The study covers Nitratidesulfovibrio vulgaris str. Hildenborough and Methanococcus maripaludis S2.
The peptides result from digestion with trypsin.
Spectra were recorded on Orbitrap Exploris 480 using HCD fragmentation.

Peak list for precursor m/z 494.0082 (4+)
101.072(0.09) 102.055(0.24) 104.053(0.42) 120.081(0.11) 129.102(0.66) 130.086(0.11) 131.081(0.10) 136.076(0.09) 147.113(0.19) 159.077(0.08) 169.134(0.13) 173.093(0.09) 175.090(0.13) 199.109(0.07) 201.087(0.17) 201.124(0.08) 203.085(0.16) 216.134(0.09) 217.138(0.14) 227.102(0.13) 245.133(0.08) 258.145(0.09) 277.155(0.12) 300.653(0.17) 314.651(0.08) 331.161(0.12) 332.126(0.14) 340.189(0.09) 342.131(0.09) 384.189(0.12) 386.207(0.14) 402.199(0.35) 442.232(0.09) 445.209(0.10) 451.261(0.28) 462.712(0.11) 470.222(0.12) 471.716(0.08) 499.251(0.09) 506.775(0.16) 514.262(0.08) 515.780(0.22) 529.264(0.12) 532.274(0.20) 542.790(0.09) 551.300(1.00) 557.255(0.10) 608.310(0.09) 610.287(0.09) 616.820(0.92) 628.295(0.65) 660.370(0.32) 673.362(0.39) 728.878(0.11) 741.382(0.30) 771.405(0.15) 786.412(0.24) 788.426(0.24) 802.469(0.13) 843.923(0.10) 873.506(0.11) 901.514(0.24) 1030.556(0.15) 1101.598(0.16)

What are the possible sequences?
ASKDPELMAELQKEQQK [confident]

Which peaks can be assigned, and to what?
y9++	551.300
y10++	616.820
y1-H2O	129.102
b6	628.295
Imm-M	104.053
y11++	673.362
b4	402.199
y5	660.370
b7	741.382
y7++	451.261
y7	901.514
y13++	786.412
y6	788.426
Imm-E	102.055
y8++	515.780
y4	532.274
y1	147.113
int(AE)	201.087
int(MA)	203.085
y9	1101.598
y8-H2O++	506.775
y6-NH3	771.405
y8	1030.556
y3-NH3	386.207
int(MAE)	332.126
int(LM-CO)	217.138
int(MA-CO)	175.090
int(PE)	227.102
int(SKD)	331.161
int(KDPE)	470.222
b4-H2O	384.189
y1-NH3	130.086
y12-H2O++	728.878
a2	131.081
y14++	843.923
b6-H2O	610.287
int(SK)	216.134
int(DPE)	342.131
Imm-Q	101.072
y2-NH3	258.145
int(AELQ)	442.232
y10-NH3++	608.310
int(PEL)	340.189
b5	499.251
int(AE-CO)	173.093
y9-NH3++	542.790
b6++	314.651
y4-H2O	514.262
b2	159.077
int(LM)	245.133
int(PE-CO)	199.109

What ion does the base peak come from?
Identity of m/z 551.300: y9++ - the last 9 residues (AELQKEQQK), charge 2+.

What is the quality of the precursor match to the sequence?
The theoretical m/z is 494.0057, which gives an error of +5.1 ppm.

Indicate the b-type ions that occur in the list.
b2, b4, b5, b6 and b7.

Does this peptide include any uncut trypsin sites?
The peptide has 2, after K3 and K13.